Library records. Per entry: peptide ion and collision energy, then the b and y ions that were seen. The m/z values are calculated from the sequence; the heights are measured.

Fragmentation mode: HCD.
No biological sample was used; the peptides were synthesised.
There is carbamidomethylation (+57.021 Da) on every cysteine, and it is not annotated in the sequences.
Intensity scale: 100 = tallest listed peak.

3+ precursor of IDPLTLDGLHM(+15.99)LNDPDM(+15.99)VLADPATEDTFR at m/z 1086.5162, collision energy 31
175.1190 9 y1
229.1183 9 b2
326.1711 11 b3
423.2350 9 y3
439.2551 3 b4
468.7247 7 y8^2+
538.2620 5 y4
540.3028 13 b5
653.3868 3 b6
768.3522 6 y6
839.3893 8 y7
847.3905 4 y15^2+
888.9273 4 b16^2+
936.4421 100 y8
962.4450 7 b17^2+
1051.4691 31 y9
1122.5062 37 y10
1222.6136 4 b11
1235.5902 29 y11
1334.6587 8 y12
1335.6978 6 b12
1359.6229 4 y24^2+
1449.7406 5 b13
1564.7676 10 b14
1693.7738 4 y15

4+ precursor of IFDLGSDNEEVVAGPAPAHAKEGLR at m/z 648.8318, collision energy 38
175.1190 13 y1
261.1598 7 b2
345.2245 14 y3
376.1867 26 b3
382.8841 4 y11^3+
401.8913 1 y12^3+
405.7327 26 y7^2+
441.2512 10 y8^2+
474.2671 8 y4
489.2708 2 b4
489.7776 100 y9^2+
525.2961 16 y10^2+
546.2922 3 b5
573.8226 28 y11^2+
602.3333 67 y12^2+
633.3243 2 b6
637.8518 51 y13^2+
673.3992 22 y6
687.3860 22 y14^2+
736.9202 4 y15^2+
748.3512 2 b7
801.4415 3 y16^2+
810.4581 15 y7
862.3941 4 b8
881.4952 11 y8
978.5479 44 y9
980.4978 42 y19^2+
991.4367 8 b9
1049.5851 9 y10
1052.5245 2 y21^2+
1120.4794 9 b10
1146.6378 3 y11
1203.6593 4 y12
1219.5477 3 b11
1274.6964 4 y13

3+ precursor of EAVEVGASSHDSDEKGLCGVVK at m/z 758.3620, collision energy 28
147.1128 4 y1
201.0870 31 b2
246.1812 4 y2
300.1554 16 b3
429.1980 21 b4
495.2761 6 y9^2+
596.3055 6 y11^2+
722.3484 6 y13^2+
732.4073 4 y7
765.8645 8 y14^2+
809.3805 13 y15^2+
844.8990 12 y16^2+
873.4098 100 y17^2+
922.9440 52 y18^2+
987.4653 44 y19^2+
1036.9995 18 y20^2+
1191.6038 5 y11

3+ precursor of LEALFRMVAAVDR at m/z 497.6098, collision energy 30
175.1190 10 y1
243.1339 16 b2
290.1459 1 y2
314.1711 4 b3
365.7159 1 b6^2+
389.2143 1 y3
459.2529 1 y8^2+
460.2514 3 y4
531.2885 7 y5
532.7871 10 y9^2+
589.3292 13 y10^2+
624.8477 100 y11^2+
630.3569 2 y6
689.3690 40 y12^2+
730.4246 1 b6
761.3975 2 y7
861.4651 2 b7

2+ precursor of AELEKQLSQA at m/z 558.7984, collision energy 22
201.0870 100 b2
218.1135 38 y2
305.1456 49 y3
314.1711 24 b3
406.7292 6 b7^2+
418.2296 6 y4
443.2137 20 b4
450.2453 28 b8^2+
458.7585 80 y8^2+
514.2745 58 b9^2+
523.2798 6 y9^2+
546.2882 6 y5
571.3086 6 b5
674.3832 33 y6
699.3672 16 b6
803.4258 42 y7
812.4512 81 b7
899.4833 81 b8
916.5098 79 y8
1027.5419 3 b9
1045.5524 2 y9

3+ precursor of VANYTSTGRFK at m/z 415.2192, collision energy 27
147.1128 3 y1
171.1128 29 b2
285.1557 6 b3
294.1812 4 y2
304.6794 2 y5^2+
348.1954 8 y6^2+
398.7192 14 y7^2+
450.2823 2 y3
480.2509 39 y8^2+
507.3038 14 y4
537.2723 58 y9^2+
572.7909 100 y10^2+
608.3515 23 y5
695.3835 71 y6
796.4312 80 y7
959.4945 17 y8